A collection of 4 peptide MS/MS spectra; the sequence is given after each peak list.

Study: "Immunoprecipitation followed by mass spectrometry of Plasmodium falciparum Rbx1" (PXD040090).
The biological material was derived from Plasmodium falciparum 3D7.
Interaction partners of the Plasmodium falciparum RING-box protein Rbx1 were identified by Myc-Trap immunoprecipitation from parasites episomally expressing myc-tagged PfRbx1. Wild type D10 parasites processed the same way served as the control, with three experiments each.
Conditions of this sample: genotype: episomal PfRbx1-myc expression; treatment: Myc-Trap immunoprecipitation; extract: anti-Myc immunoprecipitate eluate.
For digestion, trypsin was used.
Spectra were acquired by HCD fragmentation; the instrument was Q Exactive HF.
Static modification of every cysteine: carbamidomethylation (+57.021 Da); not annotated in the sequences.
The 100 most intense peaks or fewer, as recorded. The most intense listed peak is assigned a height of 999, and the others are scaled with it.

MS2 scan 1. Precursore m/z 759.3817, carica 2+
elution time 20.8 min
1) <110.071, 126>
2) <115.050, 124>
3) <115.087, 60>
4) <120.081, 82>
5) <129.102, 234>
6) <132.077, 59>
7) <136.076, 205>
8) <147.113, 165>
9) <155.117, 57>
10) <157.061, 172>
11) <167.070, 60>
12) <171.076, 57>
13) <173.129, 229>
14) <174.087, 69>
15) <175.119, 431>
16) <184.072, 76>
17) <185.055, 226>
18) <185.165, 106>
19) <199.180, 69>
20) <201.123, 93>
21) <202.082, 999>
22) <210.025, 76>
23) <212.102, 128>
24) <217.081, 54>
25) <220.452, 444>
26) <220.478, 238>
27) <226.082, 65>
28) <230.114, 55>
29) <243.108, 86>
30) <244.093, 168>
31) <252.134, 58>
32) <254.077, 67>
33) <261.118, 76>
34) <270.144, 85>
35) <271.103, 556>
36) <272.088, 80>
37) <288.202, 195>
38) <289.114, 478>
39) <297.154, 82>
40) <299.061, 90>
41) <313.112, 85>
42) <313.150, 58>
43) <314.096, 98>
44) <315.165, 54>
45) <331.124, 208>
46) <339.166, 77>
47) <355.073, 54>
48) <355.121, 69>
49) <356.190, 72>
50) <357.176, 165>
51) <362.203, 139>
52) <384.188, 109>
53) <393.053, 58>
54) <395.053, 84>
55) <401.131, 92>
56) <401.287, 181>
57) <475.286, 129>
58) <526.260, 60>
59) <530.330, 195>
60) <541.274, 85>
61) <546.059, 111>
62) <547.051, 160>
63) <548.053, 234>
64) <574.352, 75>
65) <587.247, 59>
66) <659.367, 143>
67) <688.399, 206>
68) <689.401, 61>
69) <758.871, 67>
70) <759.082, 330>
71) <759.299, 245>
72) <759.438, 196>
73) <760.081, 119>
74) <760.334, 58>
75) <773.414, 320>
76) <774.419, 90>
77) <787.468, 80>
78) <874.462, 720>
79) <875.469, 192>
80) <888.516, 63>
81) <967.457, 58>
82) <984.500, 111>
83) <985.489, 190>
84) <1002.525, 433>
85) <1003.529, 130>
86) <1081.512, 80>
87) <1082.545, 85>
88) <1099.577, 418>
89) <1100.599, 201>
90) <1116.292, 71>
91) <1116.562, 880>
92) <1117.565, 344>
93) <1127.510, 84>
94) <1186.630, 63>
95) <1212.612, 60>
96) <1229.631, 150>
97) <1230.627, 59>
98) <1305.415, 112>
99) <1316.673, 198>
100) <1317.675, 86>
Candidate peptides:
#1 SNSLNQTNEEIIR 0.99
Assignments: 202.082 [b2], 1116.562 [y9], 874.462 [y7], 271.103 [b3-H2O], 289.114 [b3], 1002.525 [y8], 175.119 [y1], 1117.565 [y9 13C], 773.414 [y6], 173.129 [internal SL-CO], 185.055 [b2-NH3], 1316.673 [y11], 530.330 [y4], 288.202 [y2], 875.469 [y7 13C], 985.489 [y8-NH3], 401.287 [y3], 244.093 [internal NE], 659.367 [y5], 1003.529 [y8 13C], 212.102 [internal QT-H2O], 984.500 [y8-H2O], 384.188 [b4-H2O], 201.123 [internal SL], 774.419 [y6 13C], 243.108 [internal NQ], 1317.675 [y11 13C], 297.154 [internal NSL-H2O], 272.088 [b3-NH3], 184.072 [b2-H2O], 261.118 [a3], 356.190 [internal LNQ], 174.087 [a2], 226.082 [internal NE-H2O], 1212.612 [y10-NH3], 230.114 [internal QT], 315.165 [internal NSL]

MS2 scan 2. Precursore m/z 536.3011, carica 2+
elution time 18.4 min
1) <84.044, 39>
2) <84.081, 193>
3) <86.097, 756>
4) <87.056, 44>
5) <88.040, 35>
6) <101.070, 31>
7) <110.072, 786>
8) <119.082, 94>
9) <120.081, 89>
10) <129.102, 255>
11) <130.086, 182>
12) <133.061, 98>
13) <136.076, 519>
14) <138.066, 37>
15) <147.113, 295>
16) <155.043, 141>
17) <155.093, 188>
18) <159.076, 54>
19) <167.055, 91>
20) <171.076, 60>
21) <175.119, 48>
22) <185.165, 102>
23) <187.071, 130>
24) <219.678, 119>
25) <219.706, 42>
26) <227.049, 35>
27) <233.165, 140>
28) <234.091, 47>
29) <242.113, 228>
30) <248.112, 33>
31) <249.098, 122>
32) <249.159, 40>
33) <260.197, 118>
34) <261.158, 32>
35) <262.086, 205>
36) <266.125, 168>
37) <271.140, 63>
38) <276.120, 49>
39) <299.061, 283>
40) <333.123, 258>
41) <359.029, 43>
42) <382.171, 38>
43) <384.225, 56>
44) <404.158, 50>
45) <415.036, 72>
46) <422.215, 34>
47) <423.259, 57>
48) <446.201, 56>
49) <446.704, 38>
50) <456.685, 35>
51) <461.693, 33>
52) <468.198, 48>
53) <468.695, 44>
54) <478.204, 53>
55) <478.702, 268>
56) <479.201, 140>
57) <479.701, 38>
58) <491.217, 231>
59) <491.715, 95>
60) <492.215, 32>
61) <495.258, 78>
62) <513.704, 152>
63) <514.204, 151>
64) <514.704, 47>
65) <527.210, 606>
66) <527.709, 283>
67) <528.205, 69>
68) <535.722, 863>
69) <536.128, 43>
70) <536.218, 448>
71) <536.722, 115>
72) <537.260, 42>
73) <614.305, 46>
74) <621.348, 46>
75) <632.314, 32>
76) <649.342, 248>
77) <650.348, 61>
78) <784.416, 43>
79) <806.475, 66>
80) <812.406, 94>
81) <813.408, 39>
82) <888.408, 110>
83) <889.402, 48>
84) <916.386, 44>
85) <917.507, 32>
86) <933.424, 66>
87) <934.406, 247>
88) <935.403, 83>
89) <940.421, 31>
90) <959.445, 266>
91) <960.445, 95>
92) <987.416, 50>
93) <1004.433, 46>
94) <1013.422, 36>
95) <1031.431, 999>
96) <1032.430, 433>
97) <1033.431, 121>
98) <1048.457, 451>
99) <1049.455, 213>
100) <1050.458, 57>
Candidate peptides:
#1 HQGVNLYIK 0.99
Assignments: 110.072 [imm. H], 86.097 [imm. L/I], 136.076 [imm. Y], 147.113 [y1], 129.102 [y1-H2O], 649.342 [b6], 84.081 [imm. K-NH3], 130.086 [y1-NH3], 266.125 [b2], 249.098 [b2-NH3], 260.197 [y2], 812.406 [b7], 806.475 [y7], 271.140 [internal GVN], 650.348 [b6 13C], 423.259 [y3], 384.225 [internal GVNL], 621.348 [a6], 87.056 [imm. N], 84.044 [imm. Q-NH3], 813.408 [b7 13C], 422.215 [b4], 248.112 [b2-H2O], 917.507 [y8-NH3], 632.314 [b6-NH3], 101.070 [imm. Q]

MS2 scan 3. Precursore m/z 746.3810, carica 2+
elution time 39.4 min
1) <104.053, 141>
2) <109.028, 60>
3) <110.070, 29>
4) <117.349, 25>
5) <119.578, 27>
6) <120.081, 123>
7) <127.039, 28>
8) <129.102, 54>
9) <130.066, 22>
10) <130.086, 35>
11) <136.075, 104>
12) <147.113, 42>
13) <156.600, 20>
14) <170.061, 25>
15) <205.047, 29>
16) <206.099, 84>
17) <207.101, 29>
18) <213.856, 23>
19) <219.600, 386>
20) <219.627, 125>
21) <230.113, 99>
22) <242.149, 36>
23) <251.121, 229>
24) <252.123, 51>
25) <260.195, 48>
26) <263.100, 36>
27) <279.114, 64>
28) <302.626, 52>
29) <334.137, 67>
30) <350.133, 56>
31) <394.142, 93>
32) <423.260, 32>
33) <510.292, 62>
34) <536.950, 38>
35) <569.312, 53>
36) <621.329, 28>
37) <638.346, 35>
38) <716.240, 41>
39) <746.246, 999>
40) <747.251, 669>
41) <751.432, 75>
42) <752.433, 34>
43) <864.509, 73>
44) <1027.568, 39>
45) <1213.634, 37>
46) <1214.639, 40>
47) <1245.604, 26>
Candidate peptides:
#1 MFDAYLLQSYLK 0.99
Assignments: 251.121 [a2], 104.053 [imm. M], 120.081 [imm. F], 136.075 [imm. Y], 394.142 [b3], 751.432 [y6], 864.509 [y7], 334.137 [internal FDA], 279.114 [b2], 510.292 [y4], 350.133 [internal DAY], 129.102 [y1-H2O], 252.123 [a2 13C], 260.195 [y2], 147.113 [y1], 1214.639 [y10 13C], 1027.568 [y8], 1213.634 [y10], 263.100 [internal FD], 242.149 [internal LQ], 130.086 [y1-NH3], 638.346 [y5], 752.433 [y6 13C], 423.260 [y3], 621.329 [y5-NH3]

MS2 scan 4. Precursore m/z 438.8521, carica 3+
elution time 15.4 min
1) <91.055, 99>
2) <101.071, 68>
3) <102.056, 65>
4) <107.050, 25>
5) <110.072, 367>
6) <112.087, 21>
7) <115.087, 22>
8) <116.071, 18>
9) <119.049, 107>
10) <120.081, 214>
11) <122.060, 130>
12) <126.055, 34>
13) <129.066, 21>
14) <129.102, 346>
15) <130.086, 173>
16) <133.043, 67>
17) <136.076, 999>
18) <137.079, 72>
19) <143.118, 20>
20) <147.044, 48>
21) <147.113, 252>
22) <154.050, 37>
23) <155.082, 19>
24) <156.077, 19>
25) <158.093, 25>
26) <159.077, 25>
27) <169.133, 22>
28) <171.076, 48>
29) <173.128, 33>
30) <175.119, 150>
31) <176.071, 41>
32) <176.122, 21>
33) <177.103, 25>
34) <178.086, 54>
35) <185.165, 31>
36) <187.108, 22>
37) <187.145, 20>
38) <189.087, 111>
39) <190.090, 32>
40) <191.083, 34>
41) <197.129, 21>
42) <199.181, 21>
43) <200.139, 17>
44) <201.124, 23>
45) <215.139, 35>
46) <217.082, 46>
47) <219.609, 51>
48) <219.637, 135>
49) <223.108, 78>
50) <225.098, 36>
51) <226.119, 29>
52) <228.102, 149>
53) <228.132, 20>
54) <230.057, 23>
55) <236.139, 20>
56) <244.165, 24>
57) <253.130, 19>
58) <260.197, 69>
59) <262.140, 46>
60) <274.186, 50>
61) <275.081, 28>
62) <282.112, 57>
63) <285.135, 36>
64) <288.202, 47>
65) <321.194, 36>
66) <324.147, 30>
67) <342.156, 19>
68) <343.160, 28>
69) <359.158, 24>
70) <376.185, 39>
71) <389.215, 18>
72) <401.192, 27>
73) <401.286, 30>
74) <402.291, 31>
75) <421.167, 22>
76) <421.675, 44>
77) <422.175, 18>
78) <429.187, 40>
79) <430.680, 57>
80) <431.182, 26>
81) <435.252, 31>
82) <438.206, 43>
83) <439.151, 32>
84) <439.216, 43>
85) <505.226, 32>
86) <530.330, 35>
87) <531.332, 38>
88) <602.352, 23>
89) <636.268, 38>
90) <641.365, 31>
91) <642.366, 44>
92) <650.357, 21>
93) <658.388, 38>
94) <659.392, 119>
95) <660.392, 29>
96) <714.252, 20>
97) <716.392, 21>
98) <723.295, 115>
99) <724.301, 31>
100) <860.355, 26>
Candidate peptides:
#1 YSGFHSMENDK 0.99
Assignments: 136.076 [imm. Y], 110.072 [imm. H], 129.102 [y1-H2O], 147.113 [y1], 120.081 [imm. F], 130.086 [y1-NH3], 723.295 [y6], 223.108 [a2], 137.079 [imm. Y 13C], 102.056 [imm. E], 430.680 [y7 2+], 262.140 [y2], 421.675 [y7-H2O 2+], 429.187 [internal SGFH], 376.185 [y3], 636.268 [y5], 225.098 [internal HS], 285.135 [internal FH], 505.226 [y4], 724.301 [y6 13C], 860.355 [y7], 431.182 [y7 2+ 13C], 359.158 [y3-NH3], 342.156 [internal GFH], 422.175 [y7-H2O 2+ 13C]